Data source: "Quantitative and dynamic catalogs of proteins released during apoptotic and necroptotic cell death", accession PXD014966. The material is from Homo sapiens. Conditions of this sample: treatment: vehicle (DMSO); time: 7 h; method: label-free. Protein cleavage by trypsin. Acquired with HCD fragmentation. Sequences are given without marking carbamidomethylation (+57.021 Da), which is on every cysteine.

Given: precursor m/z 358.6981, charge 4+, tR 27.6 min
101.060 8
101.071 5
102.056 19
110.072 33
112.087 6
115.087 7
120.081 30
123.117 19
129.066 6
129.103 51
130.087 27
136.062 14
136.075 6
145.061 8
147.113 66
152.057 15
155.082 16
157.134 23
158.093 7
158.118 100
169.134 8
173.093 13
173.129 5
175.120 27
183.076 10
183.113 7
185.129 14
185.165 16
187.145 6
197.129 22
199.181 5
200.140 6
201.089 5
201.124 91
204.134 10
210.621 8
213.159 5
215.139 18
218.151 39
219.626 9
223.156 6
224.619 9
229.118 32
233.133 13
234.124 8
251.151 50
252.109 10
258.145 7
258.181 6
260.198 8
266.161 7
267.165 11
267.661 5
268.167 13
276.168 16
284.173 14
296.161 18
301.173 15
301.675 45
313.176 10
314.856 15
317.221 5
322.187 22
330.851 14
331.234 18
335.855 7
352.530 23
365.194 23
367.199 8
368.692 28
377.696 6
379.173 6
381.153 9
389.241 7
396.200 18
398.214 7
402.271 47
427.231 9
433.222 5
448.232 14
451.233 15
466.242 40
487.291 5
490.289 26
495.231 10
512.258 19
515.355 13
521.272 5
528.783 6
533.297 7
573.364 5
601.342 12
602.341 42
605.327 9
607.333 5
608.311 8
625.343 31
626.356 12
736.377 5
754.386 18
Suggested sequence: LHNTIVEINNHK
Estimated confidence: very strong
Calculated monoisotopic mass: 1430.7630 Da | Explained intensity: 31% | Protein: Structural maintenance of chromosomes protein 4 (SMC4, Q9NTJ3) | Position in protein: 887-898 | Neutral mass: 1430.763 Da
Assigned peaks: [(102.056, "imm(E)"), (110.072, "imm(H)"), (129.103, "y1-18"), (130.087, "y1-17"), (147.113, "y1"), (223.156, "a2"), (224.619, "b4-18^2+"), (251.151, "b2"), (266.161, "y2-18"), (284.173, "y2"), (296.161, "y10^4+"), (313.176, "y5^2+"), (365.194, "b3"), (368.692, "y6-18^2+"), (377.696, "y6^2+"), (398.214, "y3"), (427.231, "y7^2+"), (448.232, "b4-18"), (466.242, "b4"), (495.231, "y4-17"), (512.258, "y4"), (608.311, "y5-17"), (625.343, "y5"), (736.377, "y6-18"), (754.386, "y6")]